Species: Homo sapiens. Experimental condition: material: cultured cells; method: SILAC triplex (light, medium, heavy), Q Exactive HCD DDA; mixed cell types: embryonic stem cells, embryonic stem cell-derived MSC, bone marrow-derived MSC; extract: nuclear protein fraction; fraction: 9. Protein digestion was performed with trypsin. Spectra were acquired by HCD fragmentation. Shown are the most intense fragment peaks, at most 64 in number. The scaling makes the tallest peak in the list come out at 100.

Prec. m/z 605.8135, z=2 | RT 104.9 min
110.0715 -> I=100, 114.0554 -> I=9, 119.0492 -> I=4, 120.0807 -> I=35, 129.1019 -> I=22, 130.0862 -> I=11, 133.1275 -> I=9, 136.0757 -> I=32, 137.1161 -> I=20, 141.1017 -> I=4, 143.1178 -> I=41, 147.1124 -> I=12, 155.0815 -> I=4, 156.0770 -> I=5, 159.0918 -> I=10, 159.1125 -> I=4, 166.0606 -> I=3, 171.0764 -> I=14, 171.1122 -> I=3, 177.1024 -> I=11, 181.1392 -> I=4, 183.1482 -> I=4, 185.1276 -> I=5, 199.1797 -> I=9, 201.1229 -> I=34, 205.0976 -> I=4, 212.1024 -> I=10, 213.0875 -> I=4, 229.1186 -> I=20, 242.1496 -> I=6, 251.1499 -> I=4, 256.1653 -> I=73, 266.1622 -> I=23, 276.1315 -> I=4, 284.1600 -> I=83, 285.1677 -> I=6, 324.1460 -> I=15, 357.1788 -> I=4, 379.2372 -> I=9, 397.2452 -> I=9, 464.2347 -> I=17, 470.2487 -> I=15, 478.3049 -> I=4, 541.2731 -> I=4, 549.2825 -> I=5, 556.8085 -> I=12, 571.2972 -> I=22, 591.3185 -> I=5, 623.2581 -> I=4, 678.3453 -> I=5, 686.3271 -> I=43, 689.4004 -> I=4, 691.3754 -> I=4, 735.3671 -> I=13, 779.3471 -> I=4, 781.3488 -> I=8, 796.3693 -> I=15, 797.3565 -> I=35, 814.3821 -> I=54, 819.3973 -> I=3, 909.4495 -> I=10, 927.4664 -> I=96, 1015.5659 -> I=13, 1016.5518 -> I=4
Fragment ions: 147.1124 [y1 +K], 470.2487 [y3 +WH], 571.2972 [y4 +T], 686.3271 [y5 +D], 814.3821 [y6 +Q], 464.2347 [y7 2+ +I], 549.2825 [y9 2+ +GI], 114.0554 [b1 +(ac)-A], 171.0764 [b2 +G], 284.1600 [b3 +I], 397.2452 [b4 +I], 927.4664 [b8], 129.1019 [y1-H2O], 130.0862 [y1-NH3], 266.1622 [y2-H2O], 796.3693 [y6-H2O], 797.3565 [y6-NH3], 379.2372 [b4-H2O], 909.4495 [b8-H2O], 256.1653 [a3], 143.1178 [internal-GI-CO], 171.1122 [internal-GI], 242.1496 [internal-IQ], 324.1460 [internal-WH], 357.1788 [internal-IQD], 110.0715 [imm H], 159.0918 [imm W]
Best match: (ac)-AGIIQDTWHK
Match probability: 99%
Elemental formula: C55H83N15O16; Monoisotopic mass: 1209.6142 Da; Precursor error: -1.5 ppm; Explained intensity: 70%; Measured neutral mass: 1209.612 Da